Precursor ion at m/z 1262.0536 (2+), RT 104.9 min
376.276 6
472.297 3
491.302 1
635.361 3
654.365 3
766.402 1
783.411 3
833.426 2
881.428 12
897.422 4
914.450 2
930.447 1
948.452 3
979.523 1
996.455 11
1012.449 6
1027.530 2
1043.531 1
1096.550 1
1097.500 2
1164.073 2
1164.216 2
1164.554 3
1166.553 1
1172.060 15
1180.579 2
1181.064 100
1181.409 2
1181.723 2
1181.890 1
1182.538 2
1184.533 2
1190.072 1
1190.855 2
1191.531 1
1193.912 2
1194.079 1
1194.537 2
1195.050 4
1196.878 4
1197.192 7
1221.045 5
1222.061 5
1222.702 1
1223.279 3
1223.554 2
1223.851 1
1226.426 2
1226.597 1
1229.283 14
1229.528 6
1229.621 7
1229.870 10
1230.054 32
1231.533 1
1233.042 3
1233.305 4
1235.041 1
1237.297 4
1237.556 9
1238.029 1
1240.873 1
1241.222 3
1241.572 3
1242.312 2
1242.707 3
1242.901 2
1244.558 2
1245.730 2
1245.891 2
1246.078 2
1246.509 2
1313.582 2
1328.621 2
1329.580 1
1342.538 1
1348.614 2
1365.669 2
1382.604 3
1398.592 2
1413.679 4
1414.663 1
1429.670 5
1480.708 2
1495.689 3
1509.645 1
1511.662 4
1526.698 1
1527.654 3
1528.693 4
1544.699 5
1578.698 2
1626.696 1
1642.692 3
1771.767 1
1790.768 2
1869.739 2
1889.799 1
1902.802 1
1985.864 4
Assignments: 376.276 y1 +K[+229.1629]; 491.302 y2 +D; 654.365 y3 +Y; 783.411 y4 +E; 930.447 y5 +M[+15.9949]; 1043.531 y6 +L; 1527.654 y10; 1642.692 y11 +D; 472.297 b2 +[+229.1629]-EL; 635.361 b3 +Y; 766.402 b4 +M; 881.428 b5 +D; 996.455 b6 +D; 1097.500 b7 +T; 1184.533 b8 +S; 1313.582 b9 +E; 1869.739 b13; 1328.621 y9-H3PO4; 1429.670 y10-H3PO4; 1509.645 y10-H2O; 1544.699 y11-H3PO4; 1790.768 y13-H3PO4; 1382.604 b10-H3PO4; 1495.689 b11-H3PO4; 1771.767 b13-H3PO4; 1230.054 p-CH4SO++
Assignment: [+229.1629]-ELYMDDTSES[+79.9663]LM[+15.9949]EYDK[+229.1629] (0.98)
Mods: a TMT 6/10/11-plex tag on the N-terminus, phosphorylation on S10, oxidation on M12 and a TMT 6/10/11-plex tag on K16
Calculated monoisotopic mass: 2522.0887 Da
Error: +1.5 ppm
Matched intensity: 27%
Bonds covered: 14 of 15
From protein: DNA2/NAM7 helicase, putative (PF3D7_1010200, Q8IJU3)
Protein positions: 1661-1676
Order taken from the database: E1-L2

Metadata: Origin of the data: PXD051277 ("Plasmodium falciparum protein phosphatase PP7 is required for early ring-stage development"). Sample organism: Plasmodium falciparum 3D7. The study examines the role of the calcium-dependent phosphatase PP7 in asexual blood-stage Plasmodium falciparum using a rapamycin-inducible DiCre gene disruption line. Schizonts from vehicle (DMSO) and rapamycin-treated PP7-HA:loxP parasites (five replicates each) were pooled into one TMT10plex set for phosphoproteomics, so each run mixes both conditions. Sample details: strain: 3D7 DiCre PP7-HA:loxP; material: schizonts (saponin-lysed parasite pellet); medium: RPMI 1640 with Albumax II in human erythrocytes; extract: SMOAC phosphopeptide enrichment, basic reversed-phase fractionation; tmt channels: vehicle (DMSO) vs rapamycin-induced PP7 disruption, 5 each; fraction: fraction 4. Digest: trypsin. Mass spectrometer: Orbitrap Eclipse. Fragmentation method: CID.